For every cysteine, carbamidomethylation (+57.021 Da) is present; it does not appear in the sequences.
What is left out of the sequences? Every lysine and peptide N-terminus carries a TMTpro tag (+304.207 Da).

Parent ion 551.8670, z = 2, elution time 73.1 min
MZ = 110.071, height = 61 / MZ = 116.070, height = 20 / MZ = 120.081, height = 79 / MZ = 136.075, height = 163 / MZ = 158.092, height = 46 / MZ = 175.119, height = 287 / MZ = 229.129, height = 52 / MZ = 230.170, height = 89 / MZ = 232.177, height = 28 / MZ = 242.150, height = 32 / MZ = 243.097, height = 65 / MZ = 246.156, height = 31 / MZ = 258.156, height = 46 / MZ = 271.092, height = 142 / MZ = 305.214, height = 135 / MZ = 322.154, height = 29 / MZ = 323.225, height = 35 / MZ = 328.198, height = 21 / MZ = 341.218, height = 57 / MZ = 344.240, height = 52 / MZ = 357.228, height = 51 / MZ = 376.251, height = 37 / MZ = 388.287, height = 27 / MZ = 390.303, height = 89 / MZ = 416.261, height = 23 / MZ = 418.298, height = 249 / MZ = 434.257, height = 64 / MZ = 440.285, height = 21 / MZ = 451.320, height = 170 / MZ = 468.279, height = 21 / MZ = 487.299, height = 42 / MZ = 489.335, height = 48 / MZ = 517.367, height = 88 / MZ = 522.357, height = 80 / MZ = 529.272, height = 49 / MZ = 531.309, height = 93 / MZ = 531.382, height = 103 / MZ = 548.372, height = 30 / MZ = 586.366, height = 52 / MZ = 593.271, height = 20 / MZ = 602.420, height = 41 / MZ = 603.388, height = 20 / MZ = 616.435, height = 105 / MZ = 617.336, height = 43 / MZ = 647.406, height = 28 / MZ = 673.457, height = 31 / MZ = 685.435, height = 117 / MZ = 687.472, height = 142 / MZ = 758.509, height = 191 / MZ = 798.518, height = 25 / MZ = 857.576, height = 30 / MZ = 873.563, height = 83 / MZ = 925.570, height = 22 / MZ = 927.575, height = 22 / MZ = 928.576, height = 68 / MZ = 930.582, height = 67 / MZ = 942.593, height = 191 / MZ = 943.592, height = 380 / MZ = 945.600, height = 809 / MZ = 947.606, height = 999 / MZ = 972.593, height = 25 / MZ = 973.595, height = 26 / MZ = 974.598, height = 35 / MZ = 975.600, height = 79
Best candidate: IVVAAVAR (0.99)
Molecular formula: C44[13C]7H92N12[15N]2O12
Labelled peaks:
MZ = 110.071, height = 61, annotation = none / MZ = 116.070, height = 20, annotation = none / MZ = 120.081, height = 79, annotation = none / MZ = 136.075, height = 163, annotation = none / MZ = 158.092, height = 46, annotation = y1-NH3 / MZ = 175.119, height = 287, annotation = y1 / MZ = 229.129, height = 52, annotation = y2-NH3 / MZ = 230.170, height = 89, annotation = none / MZ = 232.177, height = 28, annotation = none / MZ = 242.150, height = 32, annotation = int VAA / MZ = 243.097, height = 65, annotation = none / MZ = 246.156, height = 31, annotation = y2 / MZ = 258.156, height = 46, annotation = none / MZ = 271.092, height = 142, annotation = none / MZ = 305.214, height = 135, annotation = intact tag / MZ = 322.154, height = 29, annotation = none / MZ = 323.225, height = 35, annotation = none / MZ = 328.198, height = 21, annotation = y3-NH3 / MZ = 341.218, height = 57, annotation = int VVAA / MZ = 344.240, height = 52, annotation = none / MZ = 357.228, height = 51, annotation = none / MZ = 376.251, height = 37, annotation = none / MZ = 388.287, height = 27, annotation = none / MZ = 390.303, height = 89, annotation = a1 / MZ = 416.261, height = 23, annotation = y4 / MZ = 418.298, height = 249, annotation = b1 / MZ = 434.257, height = 64, annotation = none / MZ = 440.285, height = 21, annotation = none / MZ = 451.320, height = 170, annotation = none / MZ = 468.279, height = 21, annotation = none / MZ = 487.299, height = 42, annotation = y5 / MZ = 489.335, height = 48, annotation = none / MZ = 517.367, height = 88, annotation = b2 / MZ = 522.357, height = 80, annotation = none / MZ = 529.272, height = 49, annotation = none / MZ = 531.309, height = 93, annotation = none / MZ = 531.382, height = 103, annotation = none / MZ = 548.372, height = 30, annotation = none / MZ = 586.366, height = 52, annotation = y6 / MZ = 593.271, height = 20, annotation = none / MZ = 602.420, height = 41, annotation = none / MZ = 603.388, height = 20, annotation = none / MZ = 616.435, height = 105, annotation = b3 / MZ = 617.336, height = 43, annotation = none / MZ = 647.406, height = 28, annotation = none / MZ = 673.457, height = 31, annotation = none / MZ = 685.435, height = 117, annotation = y7 / MZ = 687.472, height = 142, annotation = b4 / MZ = 758.509, height = 191, annotation = b5 / MZ = 798.518, height = 25, annotation = none / MZ = 857.576, height = 30, annotation = b6 / MZ = 873.563, height = 83, annotation = none / MZ = 925.570, height = 22, annotation = none / MZ = 927.575, height = 22, annotation = none / MZ = 928.576, height = 68, annotation = none / MZ = 930.582, height = 67, annotation = none / MZ = 942.593, height = 191, annotation = none / MZ = 943.592, height = 380, annotation = none / MZ = 945.600, height = 809, annotation = none / MZ = 947.606, height = 999, annotation = none / MZ = 972.593, height = 25, annotation = none / MZ = 973.595, height = 26, annotation = none / MZ = 974.598, height = 35, annotation = none / MZ = 975.600, height = 79, annotation = none

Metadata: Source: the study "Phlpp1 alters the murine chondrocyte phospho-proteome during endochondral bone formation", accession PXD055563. Biological source: Mus musculus. Sample details: material: chondrocytes; extract: total protein (unenriched); fraction: 04. The protease used was trypsin. The experiment used Orbitrap Fusion Lumos as its mass spectrometer.